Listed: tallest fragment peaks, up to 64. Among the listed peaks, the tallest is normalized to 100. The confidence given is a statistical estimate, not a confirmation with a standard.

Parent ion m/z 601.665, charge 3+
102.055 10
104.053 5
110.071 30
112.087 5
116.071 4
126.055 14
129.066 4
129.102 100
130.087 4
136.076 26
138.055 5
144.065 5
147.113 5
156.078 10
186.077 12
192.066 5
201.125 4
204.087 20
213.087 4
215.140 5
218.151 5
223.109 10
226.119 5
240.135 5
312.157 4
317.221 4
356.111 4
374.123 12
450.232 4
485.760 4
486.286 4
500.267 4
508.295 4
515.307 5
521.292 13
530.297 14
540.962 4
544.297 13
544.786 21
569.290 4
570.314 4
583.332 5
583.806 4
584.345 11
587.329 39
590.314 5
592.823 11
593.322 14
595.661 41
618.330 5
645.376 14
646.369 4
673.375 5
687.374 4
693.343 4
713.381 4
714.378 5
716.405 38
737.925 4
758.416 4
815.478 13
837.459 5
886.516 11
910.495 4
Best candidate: ETVKKAMEAVANQGKAK
Match probability: 0.99
Modified residues: none
Share of listed intensity explained: 43%
Bonds covered: 8 of 16
From protein: phosphoglycerate mutase (2,3-diphosphoglycerate-dependent) (LOC113467714, A0A3Q0IUE3)
Protein positions: 86-102
Protein's organism: Diaphorina citri
Observed mass: 1801.973 Da
Order not fixed by the main ion series: T2-K4, K5-E8, N12-K15
Fragment ions: 147.113 (y1+), 218.151 (y2+), 645.376 (y6+), 716.405 (y7+), 815.478 (y8+), 886.516 (y9+), 673.375 (y13++), 837.459 (y16++), 544.297 (b10++), 129.102 (y1-H2O+), 130.087 (y1-NH3+), 201.125 (y2-NH3+), 213.087 (b2-H2O+), 312.157 (b3-H2O+), 450.232 (b8-H2O++), 485.760 (b9-H2O++), 102.055 (a1+), 595.661 (parent-H2O+++), 104.053 (immonium M)

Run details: Sample origin: Diaphorina citri. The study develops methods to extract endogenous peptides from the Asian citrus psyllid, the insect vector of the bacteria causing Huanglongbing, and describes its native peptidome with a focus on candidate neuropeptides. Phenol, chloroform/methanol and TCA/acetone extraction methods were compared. Protease digestion: not performed. The instrument used was Orbitrap Fusion Lumos.